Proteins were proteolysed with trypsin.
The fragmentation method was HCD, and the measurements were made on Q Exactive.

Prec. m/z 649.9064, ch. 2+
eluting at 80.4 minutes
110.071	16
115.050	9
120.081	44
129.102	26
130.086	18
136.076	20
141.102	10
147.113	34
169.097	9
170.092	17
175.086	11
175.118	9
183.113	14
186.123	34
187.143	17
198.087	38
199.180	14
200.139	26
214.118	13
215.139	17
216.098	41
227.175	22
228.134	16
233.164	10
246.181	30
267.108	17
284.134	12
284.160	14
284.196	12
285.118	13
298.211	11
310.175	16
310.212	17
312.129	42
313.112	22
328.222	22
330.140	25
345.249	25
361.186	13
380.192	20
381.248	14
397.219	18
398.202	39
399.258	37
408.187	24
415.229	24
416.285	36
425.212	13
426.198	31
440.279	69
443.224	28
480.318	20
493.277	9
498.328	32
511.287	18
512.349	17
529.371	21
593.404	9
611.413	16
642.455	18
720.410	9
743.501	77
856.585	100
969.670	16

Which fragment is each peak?
115.050 b2+
129.102 y1-H2O+
130.086 y1-NH3+
147.113 y1+
187.143 int(IT-CO)
198.087 b3-H2O+
199.180 int(II-CO)
200.139 int(NI-CO)
215.139 int(IT)
216.098 b3+
227.175 int(II)
228.134 int(NI)
246.181 y2+
284.196 int(LAV)
298.211 int(LLA)
312.129 b4-H2O+
313.112 b4-NH3+
328.222 y3-NH3+
330.140 b4+
345.249 y3+
399.258 y4-NH3+
415.229 a5+
416.285 y4+
425.212 b5-H2O+
426.198 b5-NH3+
443.224 b5+
529.371 y5+
642.455 y6+
743.501 y7+
856.585 y8+
969.670 y9+

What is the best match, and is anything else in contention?
GGTNIITLLAVVK
Estimated probability: 0.99
Alternatives: -